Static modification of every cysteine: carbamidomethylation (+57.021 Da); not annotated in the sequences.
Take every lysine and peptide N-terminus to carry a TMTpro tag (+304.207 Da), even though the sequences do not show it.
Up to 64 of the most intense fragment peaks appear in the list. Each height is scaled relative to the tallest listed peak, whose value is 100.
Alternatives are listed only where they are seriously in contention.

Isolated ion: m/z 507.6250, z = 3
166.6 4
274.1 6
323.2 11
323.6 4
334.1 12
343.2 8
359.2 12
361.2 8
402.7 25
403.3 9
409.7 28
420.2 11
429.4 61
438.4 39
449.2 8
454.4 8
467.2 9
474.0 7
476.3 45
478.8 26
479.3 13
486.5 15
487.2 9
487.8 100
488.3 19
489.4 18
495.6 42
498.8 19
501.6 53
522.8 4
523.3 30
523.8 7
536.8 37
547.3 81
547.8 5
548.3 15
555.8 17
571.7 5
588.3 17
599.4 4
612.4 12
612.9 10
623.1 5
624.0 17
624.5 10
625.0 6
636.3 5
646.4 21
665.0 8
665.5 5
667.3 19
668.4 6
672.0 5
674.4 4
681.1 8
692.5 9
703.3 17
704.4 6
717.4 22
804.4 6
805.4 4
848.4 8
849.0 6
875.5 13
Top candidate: LAVETGVADSVR
How sure: 0.99
Other contenders: none in contention
Mods: only the fixed ones
Chemical formula: C59[13C]7H114N16[15N]2O22
Calculated monoisotopic mass: 1519.8531 Da
Explained intensity: 55%
Bond coverage: 8 of 11
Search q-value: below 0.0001
Protein: phosphatidyl-myo-inositol dimannoside synthase (KY5_2117c, A0A291Q6L5)
Location: 248-259
Protein's organism: Streptomyces formicae
Measured neutral mass: 1519.853 Da
Stretches of unproven order: L1-V3, V11-R12
Peak identities: y6(2+) 323.6 | y3 361.2 | y8(2+) 402.7 | b6-H2O(2+) 429.4 | b6(2+) 438.4 | y9(2+) 467.2 | y4 476.3 | b7-H2O(2+) 478.8 | b7(2+) 487.8 | precursor-H2O(3+) 501.6 | b8(2+) 523.3 | y5 547.3 | b3 588.3 | b10(2+) 624.5 | y6 646.4 | b11-H2O(2+) 665.0 | y7 703.3 | y7 13C 704.4 | b4 717.4 | y8 804.4 | b6 875.5

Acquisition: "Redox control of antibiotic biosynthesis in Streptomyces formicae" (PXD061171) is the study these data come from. The sample under study is from Streptomyces formicae. Experimental condition: material: whole-cell biomass; medium: SFM agar; time: 5 days growth. enzyme=trypsin. Data were collected with CID fragmentation on Orbitrap Eclipse. Fragments were measured at unit resolution, so match them within 0.5 m/z.